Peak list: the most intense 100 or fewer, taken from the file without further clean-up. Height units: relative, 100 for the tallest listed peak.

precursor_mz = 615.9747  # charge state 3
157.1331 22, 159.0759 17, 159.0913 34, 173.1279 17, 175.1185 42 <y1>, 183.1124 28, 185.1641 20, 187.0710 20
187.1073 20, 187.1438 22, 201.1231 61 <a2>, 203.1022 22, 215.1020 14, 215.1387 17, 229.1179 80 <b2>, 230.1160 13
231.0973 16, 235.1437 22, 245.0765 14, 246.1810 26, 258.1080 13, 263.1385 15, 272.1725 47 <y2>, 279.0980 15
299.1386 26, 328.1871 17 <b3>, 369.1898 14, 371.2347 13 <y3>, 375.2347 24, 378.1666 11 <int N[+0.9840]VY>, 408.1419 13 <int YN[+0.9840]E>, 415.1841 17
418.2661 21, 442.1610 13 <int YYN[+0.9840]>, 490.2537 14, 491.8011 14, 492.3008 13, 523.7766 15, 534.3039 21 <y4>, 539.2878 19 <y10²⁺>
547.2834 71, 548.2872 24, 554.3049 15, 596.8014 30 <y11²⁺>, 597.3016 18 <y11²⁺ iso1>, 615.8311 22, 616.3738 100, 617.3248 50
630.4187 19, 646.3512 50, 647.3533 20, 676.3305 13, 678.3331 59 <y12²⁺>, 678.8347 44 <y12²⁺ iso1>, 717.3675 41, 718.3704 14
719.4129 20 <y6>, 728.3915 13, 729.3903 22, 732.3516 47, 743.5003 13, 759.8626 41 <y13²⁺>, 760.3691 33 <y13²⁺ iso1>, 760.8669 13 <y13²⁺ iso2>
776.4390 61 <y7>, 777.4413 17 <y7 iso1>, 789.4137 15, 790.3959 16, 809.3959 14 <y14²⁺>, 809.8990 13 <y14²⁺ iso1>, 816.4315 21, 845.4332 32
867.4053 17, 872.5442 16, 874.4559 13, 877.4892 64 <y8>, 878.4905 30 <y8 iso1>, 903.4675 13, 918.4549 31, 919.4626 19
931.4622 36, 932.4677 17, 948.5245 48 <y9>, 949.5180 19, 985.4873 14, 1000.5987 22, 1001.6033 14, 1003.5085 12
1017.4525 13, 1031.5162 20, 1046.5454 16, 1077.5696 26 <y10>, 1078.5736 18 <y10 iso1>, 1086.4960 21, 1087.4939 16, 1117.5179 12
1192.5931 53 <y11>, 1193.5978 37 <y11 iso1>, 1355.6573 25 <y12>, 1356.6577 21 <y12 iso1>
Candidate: IN[+0.9840]VYYN[+0.9840]EATGGKYVPR
How sure: 99%
Molecular formula: C84H124N20O27
Theoretical neutral mass: 1844.8945 Da
Explained intensity: 40%
Bond coverage: 13 of 15

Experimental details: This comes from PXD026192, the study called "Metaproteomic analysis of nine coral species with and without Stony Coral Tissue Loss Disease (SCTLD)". The sample: organism: Dichocoenia stokesii; material: coral nubbin (tissue with skeleton). The digesting enzyme was trypsin. Spectrometer: Orbitrap Fusion Lumos.